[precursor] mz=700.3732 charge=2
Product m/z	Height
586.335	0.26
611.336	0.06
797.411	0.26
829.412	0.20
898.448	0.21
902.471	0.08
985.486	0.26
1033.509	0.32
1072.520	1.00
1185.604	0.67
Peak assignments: y(5) = 611.336 | y(7) = 797.411 | y(8) = 898.448 | y(9) = 985.486 | y(10) = 1072.520 | y(11) = 1185.604
Interpretation: TLLSSTGETISYK (secure)
Formula: C61H102N14O23
Calculated mass: 1398.7242 Da
Protein: Monodehydroascorbate reductase 4, peroxisomal (MDAR4, Q9LK94)
Protein positions: 103-115
Protein's organism: Arabidopsis thaliana
Precursor neutral mass: 1398.732 Da
Stretches of unproven order: T1-L2, G7-E8, T9-K13

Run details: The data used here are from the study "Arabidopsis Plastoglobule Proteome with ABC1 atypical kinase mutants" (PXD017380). Organism of origin: Arabidopsis thaliana. Experimental condition: strain: Col-0; time: 2.5 weeks growth; medium: soil, 16 hour photoperiod. Peptides were generated by digestion with trypsin. MS instrument: Q Exactive.